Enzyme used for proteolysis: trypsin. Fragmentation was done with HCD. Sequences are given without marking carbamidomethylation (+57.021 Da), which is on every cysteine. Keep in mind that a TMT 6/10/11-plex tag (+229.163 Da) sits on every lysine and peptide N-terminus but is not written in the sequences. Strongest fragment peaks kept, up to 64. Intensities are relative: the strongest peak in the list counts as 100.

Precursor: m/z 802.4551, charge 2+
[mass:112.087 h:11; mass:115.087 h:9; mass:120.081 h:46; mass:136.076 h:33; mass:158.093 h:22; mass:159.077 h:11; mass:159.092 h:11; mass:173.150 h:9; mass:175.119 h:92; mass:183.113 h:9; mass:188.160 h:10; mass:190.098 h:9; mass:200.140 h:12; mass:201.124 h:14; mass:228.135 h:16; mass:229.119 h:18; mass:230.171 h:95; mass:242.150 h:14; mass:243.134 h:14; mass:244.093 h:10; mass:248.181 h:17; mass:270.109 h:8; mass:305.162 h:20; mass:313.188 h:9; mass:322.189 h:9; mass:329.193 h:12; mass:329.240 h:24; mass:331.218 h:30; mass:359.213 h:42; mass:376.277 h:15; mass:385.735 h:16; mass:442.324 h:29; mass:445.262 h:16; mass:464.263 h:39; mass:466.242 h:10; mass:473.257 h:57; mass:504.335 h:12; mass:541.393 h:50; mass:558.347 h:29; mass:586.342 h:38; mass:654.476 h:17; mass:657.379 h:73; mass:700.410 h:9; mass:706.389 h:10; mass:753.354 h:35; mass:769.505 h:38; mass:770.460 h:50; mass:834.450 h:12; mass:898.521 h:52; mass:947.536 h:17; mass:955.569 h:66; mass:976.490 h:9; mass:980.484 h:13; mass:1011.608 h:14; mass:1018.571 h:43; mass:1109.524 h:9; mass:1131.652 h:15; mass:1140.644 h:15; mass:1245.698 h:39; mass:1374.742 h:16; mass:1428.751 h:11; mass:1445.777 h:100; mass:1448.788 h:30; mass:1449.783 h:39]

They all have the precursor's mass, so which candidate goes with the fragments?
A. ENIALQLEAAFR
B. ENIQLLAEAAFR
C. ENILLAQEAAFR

It's A: ENIALQLEAAFR.

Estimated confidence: 99%
Ion assignments: imm R-NH3 112.09 | imm F 120.08 | y1-NH3+ 158.09 | y1+ 175.12 | int(NI-CO) 200.14 | int(NI) 228.14 | cleaved tag 230.17 | int(LQ) 242.15 | int(LE) 243.13 | y2-NH3+ 305.16 | int(ALQ) 313.19 | y2+ 322.19 | a1+ 331.22 | b1+ 359.21 | a2+ 445.26 | y4+ 464.26 | b2+ 473.26 | a3+ 558.35 | b3+ 586.34 | b4+ 657.38 | y6+ 706.39 | b5+ 770.46 | y7+ 834.45 | b6+ 898.52 | y8+ 947.54 | b7+ 1011.61 | y9+ 1018.57 | y10+ 1131.65 | b8+ 1140.64 | y11+ 1245.70